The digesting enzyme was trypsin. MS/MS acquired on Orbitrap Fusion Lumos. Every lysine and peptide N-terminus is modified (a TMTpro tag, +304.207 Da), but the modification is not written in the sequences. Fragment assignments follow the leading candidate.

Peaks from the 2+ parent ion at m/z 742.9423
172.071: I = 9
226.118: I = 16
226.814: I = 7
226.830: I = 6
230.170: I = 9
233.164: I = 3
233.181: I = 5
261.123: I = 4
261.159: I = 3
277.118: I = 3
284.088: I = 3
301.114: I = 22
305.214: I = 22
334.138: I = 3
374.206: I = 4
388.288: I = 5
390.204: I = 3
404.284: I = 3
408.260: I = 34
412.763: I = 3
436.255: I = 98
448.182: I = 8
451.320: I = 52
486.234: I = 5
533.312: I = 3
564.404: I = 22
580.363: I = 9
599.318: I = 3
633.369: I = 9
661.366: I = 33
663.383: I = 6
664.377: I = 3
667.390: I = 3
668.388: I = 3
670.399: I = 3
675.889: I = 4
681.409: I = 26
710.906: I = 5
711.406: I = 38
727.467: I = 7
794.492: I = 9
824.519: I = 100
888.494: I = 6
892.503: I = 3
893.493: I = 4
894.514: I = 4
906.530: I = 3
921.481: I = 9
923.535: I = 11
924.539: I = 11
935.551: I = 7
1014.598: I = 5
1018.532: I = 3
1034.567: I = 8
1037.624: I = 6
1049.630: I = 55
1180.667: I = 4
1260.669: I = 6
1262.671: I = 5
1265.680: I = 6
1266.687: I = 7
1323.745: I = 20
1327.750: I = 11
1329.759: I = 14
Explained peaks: 451.320 y1 +K, 564.404 y2 +I, 727.467 y3 +Y, 824.519 y4 +P, 412.763 y4++, 1049.630 y6 +PQ, 436.255 b1 +M, 533.312 b2 +P, 661.366 b3 +Q, 921.481 b5 +PY, 1034.567 b6 +I, 935.551 y5-NH3, 408.260 a1, 633.369 a3, 893.493 a5, 226.118 internal-PQ, 261.123 internal-PY, 374.206 internal-PYI, 486.234 internal-PQPY, 599.318 internal-PQPYI, 305.214 whole tag
Likeliest peptide: MPQPYIK
Confidence in the match: 99%
Not ruled out: n/a
Modified residues: only the fixed ones
Formula: C57[13C]14H115N11[15N]4O16S
Bonds covered: 6 of 6
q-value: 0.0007
Neutral mass: 1483.870 Da
Stretches of unproven order: none